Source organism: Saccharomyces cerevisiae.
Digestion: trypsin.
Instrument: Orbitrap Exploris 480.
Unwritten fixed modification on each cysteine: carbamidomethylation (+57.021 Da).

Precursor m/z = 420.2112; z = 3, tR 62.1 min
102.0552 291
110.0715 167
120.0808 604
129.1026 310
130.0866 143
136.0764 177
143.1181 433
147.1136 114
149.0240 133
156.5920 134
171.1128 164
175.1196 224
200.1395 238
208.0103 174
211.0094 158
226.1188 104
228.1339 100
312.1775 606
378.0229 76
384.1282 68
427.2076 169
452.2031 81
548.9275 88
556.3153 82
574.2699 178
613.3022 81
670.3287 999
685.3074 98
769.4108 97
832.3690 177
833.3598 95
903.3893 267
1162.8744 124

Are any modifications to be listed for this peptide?
The answer is no.

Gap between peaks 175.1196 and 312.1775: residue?
gap=137.0579; residue=histidine (H); residue mass=137.0589

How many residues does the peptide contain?
10 residues long.

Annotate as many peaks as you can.
y1 +R	175.1196
y2 +H	312.1775
y2^2+	156.5920
y3 +D	427.2076
y4 +F	574.2699
y6 +EE	832.3690
y7 +A	903.3893
y7^2+	452.2031
b5	556.3153
y5-H2O	685.3074
b2-NH3	226.1188
internal-NL-CO	200.1395
internal-NL	228.1339
Imm-E	102.0552
Imm-H	110.0715
Imm-F	120.0808

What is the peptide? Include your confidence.
KNLAEEFDHR [99%]